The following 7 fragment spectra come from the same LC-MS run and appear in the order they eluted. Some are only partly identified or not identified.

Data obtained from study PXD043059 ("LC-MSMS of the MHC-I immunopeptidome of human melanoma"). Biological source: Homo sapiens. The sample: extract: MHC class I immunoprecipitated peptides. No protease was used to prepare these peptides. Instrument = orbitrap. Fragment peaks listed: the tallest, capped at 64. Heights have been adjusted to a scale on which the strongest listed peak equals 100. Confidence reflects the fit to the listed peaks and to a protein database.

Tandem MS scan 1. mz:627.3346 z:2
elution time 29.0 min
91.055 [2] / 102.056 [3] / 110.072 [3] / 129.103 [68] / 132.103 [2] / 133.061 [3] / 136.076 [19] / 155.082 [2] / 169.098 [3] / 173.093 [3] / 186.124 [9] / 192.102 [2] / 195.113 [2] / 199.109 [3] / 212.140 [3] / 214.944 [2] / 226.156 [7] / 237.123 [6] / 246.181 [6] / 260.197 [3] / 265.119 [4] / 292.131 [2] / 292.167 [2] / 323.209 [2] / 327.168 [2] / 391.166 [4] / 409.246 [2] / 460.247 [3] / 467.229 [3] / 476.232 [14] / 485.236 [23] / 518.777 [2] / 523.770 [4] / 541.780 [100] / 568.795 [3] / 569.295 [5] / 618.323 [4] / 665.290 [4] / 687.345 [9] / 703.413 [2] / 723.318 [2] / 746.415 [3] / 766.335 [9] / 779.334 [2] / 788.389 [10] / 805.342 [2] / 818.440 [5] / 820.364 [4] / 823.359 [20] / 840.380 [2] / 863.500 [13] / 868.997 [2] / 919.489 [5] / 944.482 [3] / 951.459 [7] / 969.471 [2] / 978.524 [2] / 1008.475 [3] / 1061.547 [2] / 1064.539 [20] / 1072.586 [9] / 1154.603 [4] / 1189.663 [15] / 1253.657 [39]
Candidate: KM[Oxidation]DPTKQYKV
Estimated confidence: probable
Competing matches: -
Calculated mass: 1252.6486 Da
Error: +4.9 ppm
Stretches of unproven order: K1-M2, P4-Q7
Annotated peaks:
m/z 136.08: imm(Y)
m/z 212.14: b2-CH4SO
m/z 246.18: y2
m/z 327.17: b3-CH4SO
m/z 391.17: b3
m/z 409.25: y3
m/z 568.80: b9(2+)
m/z 618.32: precursor-H2O(2+)
m/z 863.50: y7
m/z 944.48: b8-CH4SO
m/z 978.52: y8
m/z 1008.48: b8
m/z 1072.59: b9-CH4SO
m/z 1253.66: precursor

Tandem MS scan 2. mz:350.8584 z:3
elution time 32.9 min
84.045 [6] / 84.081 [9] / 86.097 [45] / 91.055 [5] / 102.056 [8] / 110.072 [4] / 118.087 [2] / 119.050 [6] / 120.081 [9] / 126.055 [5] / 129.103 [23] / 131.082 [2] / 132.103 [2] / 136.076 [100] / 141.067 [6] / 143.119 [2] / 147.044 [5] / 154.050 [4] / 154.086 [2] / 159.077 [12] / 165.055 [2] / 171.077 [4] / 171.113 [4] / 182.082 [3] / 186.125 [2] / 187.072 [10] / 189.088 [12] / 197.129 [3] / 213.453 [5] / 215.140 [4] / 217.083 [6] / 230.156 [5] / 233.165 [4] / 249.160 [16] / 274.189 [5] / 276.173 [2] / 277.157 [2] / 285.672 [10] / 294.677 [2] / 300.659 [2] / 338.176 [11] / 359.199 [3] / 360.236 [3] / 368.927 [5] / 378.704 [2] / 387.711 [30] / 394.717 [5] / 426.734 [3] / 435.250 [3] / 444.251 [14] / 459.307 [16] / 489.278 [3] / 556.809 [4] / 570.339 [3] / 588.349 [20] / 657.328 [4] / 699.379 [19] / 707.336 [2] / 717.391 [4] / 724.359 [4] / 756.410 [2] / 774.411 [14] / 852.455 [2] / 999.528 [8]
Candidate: YLGEEGKRV
Estimated confidence: secure
Competing matches: -
Calculated mass: 1049.5506 Da
Error: +2.7 ppm
Stretches of unproven order: G6-K7
Annotated peaks:
m/z 84.05: imm(E-H2O)
m/z 84.08: imm(K-NH3)
m/z 86.10: imm(L/I)
m/z 102.06: imm(E)
m/z 118.09: y1
m/z 136.08: imm(Y)
m/z 143.12: int. LG-CO
m/z 159.08: int. GE-CO
m/z 171.11: int. LG
m/z 186.13: int. GK
m/z 187.07: int. GE
m/z 230.16: y4(2+)
m/z 249.16: a2
m/z 274.19: y2
m/z 277.16: b2
m/z 285.67: y5-H2O(2+)
m/z 294.68: y5(2+)
m/z 359.20: y6(2+)
m/z 378.70: y7-H2O(2+)
m/z 387.71: y7(2+)
m/z 435.25: y8-H2O(2+)
m/z 444.25: y8(2+)
m/z 459.31: y4
m/z 570.34: y5-H2O
m/z 588.35: y5
m/z 699.38: y6-H2O
m/z 717.39: y6
m/z 756.41: y7-H2O
m/z 774.41: y7

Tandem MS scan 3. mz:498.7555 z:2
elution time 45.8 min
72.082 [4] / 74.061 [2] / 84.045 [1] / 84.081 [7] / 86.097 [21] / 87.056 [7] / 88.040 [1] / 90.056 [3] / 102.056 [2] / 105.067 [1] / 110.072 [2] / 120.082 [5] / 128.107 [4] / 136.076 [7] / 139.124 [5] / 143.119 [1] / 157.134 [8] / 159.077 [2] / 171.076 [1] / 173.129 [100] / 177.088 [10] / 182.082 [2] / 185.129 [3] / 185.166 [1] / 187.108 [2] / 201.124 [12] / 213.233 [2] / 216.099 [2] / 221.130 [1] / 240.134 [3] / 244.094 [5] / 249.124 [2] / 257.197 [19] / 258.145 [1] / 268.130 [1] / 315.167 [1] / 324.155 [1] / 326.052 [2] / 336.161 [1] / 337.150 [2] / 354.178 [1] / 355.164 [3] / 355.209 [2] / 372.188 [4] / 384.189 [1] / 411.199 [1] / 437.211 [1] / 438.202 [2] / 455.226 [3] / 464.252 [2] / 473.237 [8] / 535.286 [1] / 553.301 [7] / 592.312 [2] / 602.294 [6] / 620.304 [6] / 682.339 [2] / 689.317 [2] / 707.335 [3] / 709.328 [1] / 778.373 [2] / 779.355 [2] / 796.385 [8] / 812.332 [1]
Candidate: SINEKTFSA
Estimated confidence: secure
Competing matches: -
Calculated mass: 995.4924 Da
Error: +4.1 ppm
Stretches of unproven order: S1-I2, K5-T6
Annotated peaks:
m/z 74.06: imm(T)
m/z 84.05: imm(E-H2O)
m/z 84.08: imm(K-NH3)
m/z 86.10: imm(L/I)
m/z 87.06: imm(N)
m/z 90.06: y1
m/z 102.06: imm(E)
m/z 120.08: imm(F)
m/z 159.08: y2-H2O
m/z 173.13: a2
m/z 177.09: y2
m/z 201.12: b2
m/z 216.10: int. NE-CO
m/z 221.13: int. TF-CO
m/z 240.13: int. EK-H2O
m/z 244.09: int. NE
m/z 249.12: int. TF
m/z 258.15: int. EK
m/z 315.17: b3
m/z 324.16: y3
m/z 354.18: int. NEK-H2O
m/z 372.19: int. NEK
m/z 464.25: int. KTFS
m/z 473.24: int. NEKT
m/z 535.29: y5-H2O
m/z 553.30: y5
m/z 682.34: y6
m/z 778.37: y7-H2O
m/z 779.36: y7-NH3
m/z 796.39: y7

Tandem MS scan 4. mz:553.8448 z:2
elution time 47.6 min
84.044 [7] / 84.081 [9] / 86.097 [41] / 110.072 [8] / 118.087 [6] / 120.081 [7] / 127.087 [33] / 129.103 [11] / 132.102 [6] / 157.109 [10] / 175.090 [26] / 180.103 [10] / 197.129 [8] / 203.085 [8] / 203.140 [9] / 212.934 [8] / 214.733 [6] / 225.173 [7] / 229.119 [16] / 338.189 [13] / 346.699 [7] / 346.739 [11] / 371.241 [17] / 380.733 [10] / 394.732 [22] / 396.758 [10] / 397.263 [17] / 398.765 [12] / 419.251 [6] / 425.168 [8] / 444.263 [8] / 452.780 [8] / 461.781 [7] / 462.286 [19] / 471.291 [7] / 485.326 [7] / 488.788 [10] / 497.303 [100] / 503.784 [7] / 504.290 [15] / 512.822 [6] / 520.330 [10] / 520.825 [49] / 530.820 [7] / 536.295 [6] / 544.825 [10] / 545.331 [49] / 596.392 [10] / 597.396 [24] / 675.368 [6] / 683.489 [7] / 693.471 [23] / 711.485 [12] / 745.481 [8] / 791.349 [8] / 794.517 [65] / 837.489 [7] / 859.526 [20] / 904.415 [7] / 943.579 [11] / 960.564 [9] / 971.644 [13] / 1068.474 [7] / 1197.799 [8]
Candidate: no confident match

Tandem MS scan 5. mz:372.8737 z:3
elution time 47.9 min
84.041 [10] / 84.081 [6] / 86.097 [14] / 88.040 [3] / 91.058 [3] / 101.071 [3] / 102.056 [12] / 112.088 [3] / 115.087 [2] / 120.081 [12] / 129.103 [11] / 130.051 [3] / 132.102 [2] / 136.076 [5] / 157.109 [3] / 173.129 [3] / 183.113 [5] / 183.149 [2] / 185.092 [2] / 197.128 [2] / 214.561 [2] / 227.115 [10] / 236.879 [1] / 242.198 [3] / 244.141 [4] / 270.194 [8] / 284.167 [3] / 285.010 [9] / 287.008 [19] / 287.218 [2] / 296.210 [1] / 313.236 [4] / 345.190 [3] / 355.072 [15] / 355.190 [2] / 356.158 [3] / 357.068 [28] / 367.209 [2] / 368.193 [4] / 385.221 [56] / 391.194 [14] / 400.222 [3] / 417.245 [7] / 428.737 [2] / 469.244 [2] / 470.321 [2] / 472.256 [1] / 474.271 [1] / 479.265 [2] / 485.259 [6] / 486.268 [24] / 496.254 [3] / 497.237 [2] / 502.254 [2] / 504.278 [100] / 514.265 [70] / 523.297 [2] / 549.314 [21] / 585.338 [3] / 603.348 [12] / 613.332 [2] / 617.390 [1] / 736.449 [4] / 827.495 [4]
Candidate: RLDEVSREL
Estimated confidence: secure
Competing matches: -
Calculated mass: 1115.5935 Da
Error: +5.2 ppm
Stretches of unproven order: R1-L2
Annotated peaks:
m/z 86.10: imm(L/I)
m/z 88.04: imm(D)
m/z 102.06: imm(E)
m/z 112.09: imm(R-NH3)
m/z 132.10: y1
m/z 242.20: a2
m/z 244.14: int. SR
m/z 270.19: b2
m/z 367.21: b3-H2O
m/z 368.19: b3-NH3
m/z 385.22: b3
m/z 400.22: y3-NH3
m/z 417.25: y3
m/z 428.74: b7(2+)
m/z 472.26: int. EVSR
m/z 486.27: y4-H2O
m/z 496.25: b4-H2O
m/z 497.24: b4-NH3
m/z 504.28: y4
m/z 514.27: b4
m/z 585.34: y5-H2O
m/z 603.35: y5
m/z 613.33: b5

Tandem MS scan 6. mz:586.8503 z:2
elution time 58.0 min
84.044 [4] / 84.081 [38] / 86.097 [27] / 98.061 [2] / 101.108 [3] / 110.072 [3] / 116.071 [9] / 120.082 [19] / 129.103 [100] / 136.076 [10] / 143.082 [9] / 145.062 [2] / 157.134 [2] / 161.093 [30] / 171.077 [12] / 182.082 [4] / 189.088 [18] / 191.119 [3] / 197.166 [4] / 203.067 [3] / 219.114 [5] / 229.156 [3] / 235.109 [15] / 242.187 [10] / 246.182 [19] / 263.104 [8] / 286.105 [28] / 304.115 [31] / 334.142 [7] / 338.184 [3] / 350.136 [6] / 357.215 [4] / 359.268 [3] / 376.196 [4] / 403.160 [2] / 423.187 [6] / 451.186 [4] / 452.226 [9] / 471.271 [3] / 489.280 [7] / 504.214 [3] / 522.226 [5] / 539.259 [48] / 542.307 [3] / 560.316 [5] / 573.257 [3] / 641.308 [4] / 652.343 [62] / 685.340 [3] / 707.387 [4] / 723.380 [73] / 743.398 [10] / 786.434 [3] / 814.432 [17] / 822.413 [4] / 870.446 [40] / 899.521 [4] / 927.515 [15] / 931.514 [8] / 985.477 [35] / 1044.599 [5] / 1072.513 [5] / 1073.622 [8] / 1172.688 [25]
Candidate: KLDETGVALKV
Estimated confidence: probable
Competing matches: -
Calculated mass: 1171.6812 Da
Error: +4.1 ppm
Stretches of unproven order: E4-V7, K10-V11
Annotated peaks:
m/z 84.04: imm(E-H2O)
m/z 84.08: imm(K-NH3)
m/z 86.10: imm(L/I)
m/z 101.11: a1
m/z 229.16: y2-NH3
m/z 242.19: b2
m/z 246.18: y2
m/z 357.22: b3
m/z 359.27: y3
m/z 743.40: b7
m/z 786.43: a8
m/z 814.43: b8
m/z 899.52: a9
m/z 927.52: b9
m/z 931.51: y9
m/z 1044.60: y10
m/z 1172.69: precursor
Likely co-fragmented peptide: TSDFALSNRY/2 at m/z 587.28, with y1 182.08, b2 189.09, b3 304.12, y2 338.18, b4 451.19, y3 452.23, b5 522.23, y4 539.26, y5 652.34, y6 723.38, y7 870.45, y8 985.48, y9 1072.51

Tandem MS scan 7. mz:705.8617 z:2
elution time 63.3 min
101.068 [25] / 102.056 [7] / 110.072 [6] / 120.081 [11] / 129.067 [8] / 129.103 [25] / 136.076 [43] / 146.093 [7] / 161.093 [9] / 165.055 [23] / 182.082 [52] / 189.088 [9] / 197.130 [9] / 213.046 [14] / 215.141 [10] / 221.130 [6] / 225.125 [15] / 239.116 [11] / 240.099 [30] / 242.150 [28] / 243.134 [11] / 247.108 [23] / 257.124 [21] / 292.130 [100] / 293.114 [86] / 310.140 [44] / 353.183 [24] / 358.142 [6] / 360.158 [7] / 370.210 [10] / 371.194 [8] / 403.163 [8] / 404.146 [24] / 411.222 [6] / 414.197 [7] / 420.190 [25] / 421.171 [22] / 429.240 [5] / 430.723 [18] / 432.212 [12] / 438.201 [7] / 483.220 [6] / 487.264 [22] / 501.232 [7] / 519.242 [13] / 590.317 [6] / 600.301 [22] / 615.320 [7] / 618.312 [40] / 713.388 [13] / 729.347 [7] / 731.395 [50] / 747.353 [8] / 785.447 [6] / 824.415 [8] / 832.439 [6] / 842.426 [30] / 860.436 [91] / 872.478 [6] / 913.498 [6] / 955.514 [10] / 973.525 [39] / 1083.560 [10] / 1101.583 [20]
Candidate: TSDKSVIELQQY
Estimated confidence: secure
Competing matches: -
Calculated mass: 1409.7038 Da
Error: +3.6 ppm
Stretches of unproven order: T1-S2, D3-K4
Annotated peaks:
m/z 102.06: imm(E)
m/z 136.08: imm(Y)
m/z 161.09: a2
m/z 182.08: y1
m/z 189.09: b2
m/z 215.14: int. IE-CO
m/z 225.13: int. IE-H2O
m/z 242.15: int. LQ
m/z 243.13: int. IE
m/z 257.12: int. QQ
m/z 292.13: y2-H2O
m/z 293.11: y2-NH3
m/z 310.14: y2
m/z 353.18: int. ELQ-H2O
m/z 370.21: int. LQQ
m/z 371.19: int. ELQ
m/z 414.20: b4-H2O
m/z 420.19: y3-H2O
m/z 421.17: y3-NH3
m/z 430.72: b8(2+)
m/z 432.21: b4
m/z 438.20: y3
m/z 487.26: b9(2+)
m/z 501.23: b5-H2O
m/z 519.24: b5
m/z 590.32: a6
m/z 600.30: b6-H2O
m/z 615.32: b11(2+)
m/z 618.31: b6
m/z 713.39: b7-H2O
m/z 731.40: b7
m/z 832.44: a8
m/z 842.43: b8-H2O
m/z 860.44: b8
m/z 955.51: b9-H2O
m/z 973.53: b9
m/z 1083.56: b10-H2O
m/z 1101.58: b10